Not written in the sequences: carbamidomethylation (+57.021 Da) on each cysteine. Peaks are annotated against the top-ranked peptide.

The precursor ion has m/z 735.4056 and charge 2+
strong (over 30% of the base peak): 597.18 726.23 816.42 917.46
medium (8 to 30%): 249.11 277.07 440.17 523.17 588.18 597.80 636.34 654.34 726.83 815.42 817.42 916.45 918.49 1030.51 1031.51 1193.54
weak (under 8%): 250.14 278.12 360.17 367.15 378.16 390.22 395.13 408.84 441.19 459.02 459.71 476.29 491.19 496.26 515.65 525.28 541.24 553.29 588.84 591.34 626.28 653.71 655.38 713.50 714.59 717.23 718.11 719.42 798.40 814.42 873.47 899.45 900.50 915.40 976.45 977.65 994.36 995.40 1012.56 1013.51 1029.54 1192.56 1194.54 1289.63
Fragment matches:
816.42	y6
917.46	y7
597.18	y9++
726.23	precursor-H2O++
817.42	y6 iso1
1030.51	y8
440.17	b3
918.49	y7 iso1
654.34	b5
1193.54	y9
636.34	b5-H2O
249.11	a2
277.07	b2
1031.51	y8 iso1
1194.54	y9 iso1
476.29	y3
525.28	a4
626.28	a5
441.19	b3 iso1
591.34	y4
360.17	y5++
408.84	y6++
553.29	b4
655.38	b5 iso1
719.42	y5
994.36	b8
1012.56	y8-H2O
995.40	b8 iso1
899.45	y7-H2O
798.40	y6-H2O
976.45	b8-H2O
Candidates, best first:
1. YLYLTPQDYK[+4.0251]R[+6.0201]: 99%
PTMs: a SILAC label on K10 and a heavy SILAC label on R11; Calculated monoisotopic mass: 1468.7960 Da; Mass error: +0.5 ppm; Share of listed intensity explained: 75%; Bonds covered: 7 of 10; Residues the ladder does not order: Y1-L2, Y9-R11

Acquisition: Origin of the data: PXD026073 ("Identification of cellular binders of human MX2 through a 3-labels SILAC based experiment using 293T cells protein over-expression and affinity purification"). organism=Homo sapiens. Sample conditions: strain: 293T; material: cell lysate; extract: streptavidin affinity purification. Digested with trypsin. Instrument used: LTQ Orbitrap Velos. MS2 resolution: low (0.5 m/z tolerance).